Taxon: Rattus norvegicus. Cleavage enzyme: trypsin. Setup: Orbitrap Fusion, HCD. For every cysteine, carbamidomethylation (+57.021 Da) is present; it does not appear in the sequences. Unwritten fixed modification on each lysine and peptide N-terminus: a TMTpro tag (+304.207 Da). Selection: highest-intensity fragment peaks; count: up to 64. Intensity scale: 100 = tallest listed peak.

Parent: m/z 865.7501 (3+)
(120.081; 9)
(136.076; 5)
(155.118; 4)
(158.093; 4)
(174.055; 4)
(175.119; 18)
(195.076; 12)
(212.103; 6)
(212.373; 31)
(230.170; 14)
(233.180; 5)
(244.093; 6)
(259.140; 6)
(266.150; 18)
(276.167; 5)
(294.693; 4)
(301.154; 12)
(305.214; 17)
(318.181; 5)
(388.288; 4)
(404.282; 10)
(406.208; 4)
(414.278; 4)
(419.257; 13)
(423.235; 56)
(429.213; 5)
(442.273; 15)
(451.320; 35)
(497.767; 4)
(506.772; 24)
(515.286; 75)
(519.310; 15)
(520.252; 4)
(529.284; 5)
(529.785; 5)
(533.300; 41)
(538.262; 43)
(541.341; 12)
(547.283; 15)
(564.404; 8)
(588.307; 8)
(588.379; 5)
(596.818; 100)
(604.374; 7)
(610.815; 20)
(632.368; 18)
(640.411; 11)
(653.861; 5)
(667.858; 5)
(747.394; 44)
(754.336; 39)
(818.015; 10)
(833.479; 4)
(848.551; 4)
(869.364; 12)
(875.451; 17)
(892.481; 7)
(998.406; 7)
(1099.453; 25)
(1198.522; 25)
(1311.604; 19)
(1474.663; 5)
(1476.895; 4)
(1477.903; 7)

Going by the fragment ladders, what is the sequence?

The precursor ion at m/z 865.7501 carries charge 3+, so its neutral mass is 2594.228 Da.

y ladder from the C-terminus, baseline water + proton = 19.018:
y1 175.119: +156.101 = R
y2 276.167: +101.048 = T
y3 423.235: +147.068 = F
y4 538.262: +115.027 = D
y6 754.336: +216.074 = a gap (could be D + T, or E + S, in either order)
y7 869.364: +115.028 = D
y8 998.406: +129.042 = E
y9 1099.453: +101.047 = T
y10 1198.522: +99.069 = V
y11 1311.604: +113.082 = L/I
y12 1474.663: +163.059 = Y
Subtracting the last y ion from MH+: 1120.57 = an unread stretch

b series, read from the N-terminus, beginning at a proton (1.007):
b1 419.257: +418.250 = N with the terminal +304.21
b2 533.300: +114.043 = N
b3 632.368: +99.068 = V
b4 747.394: +115.026 = D
b5 875.451: +128.057 = Q

Joining the ladders at b 875.451 and y 1474.663: 246.13 = a gap (could be F + V, in either order)

Partial sequence: NNVDQ(246.13 Da)YLVTED(216.074 Da)DFTR. Each L may be isoleucine.

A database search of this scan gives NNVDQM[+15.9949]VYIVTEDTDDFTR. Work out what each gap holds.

M[+15.9949]V weighs 246.104, for the gap of 246.13.
TD weighs 216.075, for the gap of 216.074.
Calculated mass 2594.213 Da; observed 2594.228 Da.

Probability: 0.90
Identified fragments: immonium F 120.081, immonium Y 136.076, y1-NH3 158.093, y1 175.119, DQ internal 244.093, y2-NH3 259.140, y2 276.167, tag ion 305.214, y3-NH3 406.208, b1 419.257, y3 423.235, b2-H2O 515.286, y4-H2O 520.252, b2 533.300, y4 538.262, a3 604.374, b3 632.368, b4 747.394, y6 754.336, y7 869.364, b5 875.451, y8 998.406, y9 1099.453, y10 1198.522, y11 1311.604, y12 1474.663